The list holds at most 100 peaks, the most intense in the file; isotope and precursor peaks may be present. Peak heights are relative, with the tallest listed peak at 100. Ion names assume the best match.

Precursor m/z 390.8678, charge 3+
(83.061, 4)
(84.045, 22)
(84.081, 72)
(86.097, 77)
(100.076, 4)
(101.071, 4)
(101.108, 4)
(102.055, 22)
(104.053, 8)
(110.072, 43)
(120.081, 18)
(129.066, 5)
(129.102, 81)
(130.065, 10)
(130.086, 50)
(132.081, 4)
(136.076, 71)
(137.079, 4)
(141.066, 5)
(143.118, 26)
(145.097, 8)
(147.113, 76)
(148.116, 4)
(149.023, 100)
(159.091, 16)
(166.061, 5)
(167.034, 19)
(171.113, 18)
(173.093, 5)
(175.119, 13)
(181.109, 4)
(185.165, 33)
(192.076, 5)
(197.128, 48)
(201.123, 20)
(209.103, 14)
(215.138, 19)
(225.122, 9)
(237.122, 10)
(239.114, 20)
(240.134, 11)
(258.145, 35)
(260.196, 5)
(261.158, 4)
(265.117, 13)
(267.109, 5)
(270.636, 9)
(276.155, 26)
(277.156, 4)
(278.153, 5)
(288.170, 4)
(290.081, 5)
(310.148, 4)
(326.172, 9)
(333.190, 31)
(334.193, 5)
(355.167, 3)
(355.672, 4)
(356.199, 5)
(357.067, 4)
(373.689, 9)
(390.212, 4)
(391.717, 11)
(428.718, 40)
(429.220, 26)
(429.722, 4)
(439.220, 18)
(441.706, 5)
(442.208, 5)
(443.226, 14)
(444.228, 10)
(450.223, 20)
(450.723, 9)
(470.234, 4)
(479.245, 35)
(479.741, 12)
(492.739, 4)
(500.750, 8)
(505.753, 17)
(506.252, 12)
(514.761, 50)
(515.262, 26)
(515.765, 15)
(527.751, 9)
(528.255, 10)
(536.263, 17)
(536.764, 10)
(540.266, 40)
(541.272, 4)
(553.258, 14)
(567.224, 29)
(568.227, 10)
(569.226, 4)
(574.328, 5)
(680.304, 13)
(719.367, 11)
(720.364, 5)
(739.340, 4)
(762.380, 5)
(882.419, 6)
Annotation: y1 at 147.113, y2 at 333.190, y5 at 719.367, y6++ at 428.718, y7++ at 479.245, y8++ at 514.761, y1-H2O at 129.102, y1-NH3 at 130.086, y7-H2O++ at 470.234, y8-H2O++ at 505.753, internal ATH at 310.148, imm E-H2O at 84.045, imm K-NH3 at 84.081, imm K at 101.108, imm E at 102.055, imm H at 110.072, imm W at 159.091, y1 isotope at 148.116, y2 isotope at 334.193, y6++ isotope at 429.220, y6++ 2nd isotope at 429.722, y7++ isotope at 479.741, y8-H2O++ isotope at 506.252, y8++ isotope at 515.262, y8++ 2nd isotope at 515.765, y5 isotope at 720.364
Best hit: [+43.0058]-VATHEKEWK
Confidence: confident
Chemical formula: C52H79N15O16 | Cleavages seen: 6 of 8 | From protein: Host cell factor 1 (HCFC1, P51610) | Residues: 283-291 | Species: Homo sapiens | Observed mass: 1169.582 Da | Order taken from the database: E5-E7

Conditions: The biological material was derived from Homo sapiens. Sample details: strain: LoVo. Proteins were subjected to digestion with trypsin. The spectra were recorded with HCD fragmentation.